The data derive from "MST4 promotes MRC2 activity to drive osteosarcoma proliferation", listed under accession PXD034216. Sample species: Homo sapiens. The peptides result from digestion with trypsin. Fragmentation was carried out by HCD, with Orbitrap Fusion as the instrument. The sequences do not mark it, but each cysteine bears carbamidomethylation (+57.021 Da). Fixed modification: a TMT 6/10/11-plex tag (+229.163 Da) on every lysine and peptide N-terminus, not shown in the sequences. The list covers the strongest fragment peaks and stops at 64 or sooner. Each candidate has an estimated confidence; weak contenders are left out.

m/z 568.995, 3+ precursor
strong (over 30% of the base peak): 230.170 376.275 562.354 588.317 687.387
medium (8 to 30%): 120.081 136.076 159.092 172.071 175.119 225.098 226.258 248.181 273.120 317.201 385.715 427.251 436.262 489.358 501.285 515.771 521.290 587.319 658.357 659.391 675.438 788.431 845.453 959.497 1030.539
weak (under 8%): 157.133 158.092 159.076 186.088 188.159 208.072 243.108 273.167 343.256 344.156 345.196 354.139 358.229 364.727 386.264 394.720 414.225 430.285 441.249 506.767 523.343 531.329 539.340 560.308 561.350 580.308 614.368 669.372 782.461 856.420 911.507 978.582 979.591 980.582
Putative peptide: SPSSVTGNALWK (99%)
Chemical formula: C71[13C]8H127N17[15N]2O22 | Monoisotopic mass: 1703.9612 Da | Explained intensity: 62% | Protein match: Telomeric repeat-binding factor 2-interacting protein 1 (TERF2IP, Q9NYB0) | Observed mass: 1703.963 Da | Order not fixed by the main ion series: P2-S3
Peak annotations:
mz,ion
376.275,y1
562.354,y2
675.438,y3
317.201,b1
501.285,b3
588.317,b4
687.387,b5
788.431,b6
845.453,b7
959.497,b8
1030.539,b9
273.167,y2-NH3++
669.372,b5-H2O
386.264,a2
659.391,a5
158.092,int NA-CO
159.076,int TG
172.071,int GN
186.088,int NA
243.108,int GNA
273.120,int TGN
344.156,int TGNA
159.092,Imm-W
230.170,cleaved tag